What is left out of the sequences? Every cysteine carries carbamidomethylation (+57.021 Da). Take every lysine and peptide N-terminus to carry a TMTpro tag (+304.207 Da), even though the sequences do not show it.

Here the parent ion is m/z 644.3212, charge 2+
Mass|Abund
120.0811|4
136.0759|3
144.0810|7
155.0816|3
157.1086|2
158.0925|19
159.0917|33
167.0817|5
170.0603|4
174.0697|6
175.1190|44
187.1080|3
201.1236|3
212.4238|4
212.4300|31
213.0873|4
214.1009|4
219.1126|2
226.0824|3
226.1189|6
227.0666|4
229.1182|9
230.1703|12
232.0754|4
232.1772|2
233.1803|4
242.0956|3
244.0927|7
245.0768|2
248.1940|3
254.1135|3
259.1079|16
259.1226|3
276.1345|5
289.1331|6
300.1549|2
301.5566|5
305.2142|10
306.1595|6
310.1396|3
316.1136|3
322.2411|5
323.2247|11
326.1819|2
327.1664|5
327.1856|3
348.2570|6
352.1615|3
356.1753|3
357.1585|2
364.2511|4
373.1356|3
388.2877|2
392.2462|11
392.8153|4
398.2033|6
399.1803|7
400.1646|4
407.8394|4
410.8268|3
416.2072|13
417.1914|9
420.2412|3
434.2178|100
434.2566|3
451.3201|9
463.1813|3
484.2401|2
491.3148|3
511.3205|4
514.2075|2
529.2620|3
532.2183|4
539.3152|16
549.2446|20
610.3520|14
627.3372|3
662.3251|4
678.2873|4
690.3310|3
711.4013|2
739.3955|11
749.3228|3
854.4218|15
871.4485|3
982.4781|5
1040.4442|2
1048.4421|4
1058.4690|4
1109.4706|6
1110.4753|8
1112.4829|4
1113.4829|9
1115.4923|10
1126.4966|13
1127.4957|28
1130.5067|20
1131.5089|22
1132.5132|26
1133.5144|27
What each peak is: 120.08 is immonium F | 157.11 is y1-H2O | 158.09 is y1-NH3 | 175.12 is y1 | 289.13 is y2-NH3 | 305.21 is tag ion | 306.16 is y2 | 316.11 is int(AED) | 364.25 is a1 | 373.14 is int(EDQ) | 392.25 is b1 | 416.21 is y3-H2O | 417.19 is y3-NH3 | 434.22 is y3 | 463.18 is int(FAED) | 511.32 is a2 | 532.22 is y4-NH3 | 539.32 is b2 | 549.24 is y4 | 610.35 is b3 | 678.29 is y5 | 711.40 is a4 | 739.40 is b4 | 749.32 is y6 | 854.42 is b5 | 982.48 is b6
Candidate: SFAEDQMR
Confidence: 0.99
PTMs: only the fixed ones; Elemental formula: C48[13C]7H87N13[15N]2O18S; Calculated mass: 1286.6250 Da; Bond coverage: 7 of 7; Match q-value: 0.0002; Neutral mass: 1286.628 Da; Residues the ladder does not order: none

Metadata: organism=Rattus norvegicus. Sample conditions: material: whole brain. The proteins underwent trypsin digestion. Instrument: Orbitrap Fusion (fragmentation by HCD).